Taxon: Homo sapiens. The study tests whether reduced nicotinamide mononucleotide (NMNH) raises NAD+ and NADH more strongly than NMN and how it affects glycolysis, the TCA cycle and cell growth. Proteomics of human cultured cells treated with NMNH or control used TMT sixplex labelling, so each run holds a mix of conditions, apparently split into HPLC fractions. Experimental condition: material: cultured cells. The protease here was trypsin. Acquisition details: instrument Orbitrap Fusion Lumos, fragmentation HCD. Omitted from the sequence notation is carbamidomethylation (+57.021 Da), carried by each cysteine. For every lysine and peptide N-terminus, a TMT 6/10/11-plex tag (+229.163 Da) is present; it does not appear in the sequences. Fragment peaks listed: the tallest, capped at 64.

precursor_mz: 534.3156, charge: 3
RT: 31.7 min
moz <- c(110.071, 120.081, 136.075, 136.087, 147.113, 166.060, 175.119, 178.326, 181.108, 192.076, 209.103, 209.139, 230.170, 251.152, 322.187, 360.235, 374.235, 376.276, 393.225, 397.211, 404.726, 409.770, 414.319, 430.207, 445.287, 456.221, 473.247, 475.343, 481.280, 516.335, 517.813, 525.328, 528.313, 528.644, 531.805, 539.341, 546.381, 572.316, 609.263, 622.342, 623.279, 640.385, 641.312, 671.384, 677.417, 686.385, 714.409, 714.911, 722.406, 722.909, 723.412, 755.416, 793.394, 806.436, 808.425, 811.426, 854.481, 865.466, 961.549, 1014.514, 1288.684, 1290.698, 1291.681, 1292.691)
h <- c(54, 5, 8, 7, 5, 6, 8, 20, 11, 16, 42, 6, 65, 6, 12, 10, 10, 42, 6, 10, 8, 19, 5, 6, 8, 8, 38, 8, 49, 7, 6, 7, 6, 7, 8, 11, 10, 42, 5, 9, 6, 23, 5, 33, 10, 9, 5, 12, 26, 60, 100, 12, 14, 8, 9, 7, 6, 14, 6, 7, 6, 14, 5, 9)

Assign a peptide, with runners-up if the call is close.
KCVDTYK
Confidence in the match: 99%

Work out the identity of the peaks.
376.28: y(1), 539.34: y(2), 640.39: y(3), 755.42: y(4), 854.48: y(5), 1014.51: y(6), 374.24: b(2)^2, 961.55: b(4), 481.28: b(4)^2, 531.81: b(5)^2, 528.31: prec-H2O^3, 528.64: prec-NH3^3, 136.08: immonium Y, 230.17: whole tag

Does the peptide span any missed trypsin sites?
The enzyme failed to cut after K1, giving a count of 1.

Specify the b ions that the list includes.
b2, b4 and b5.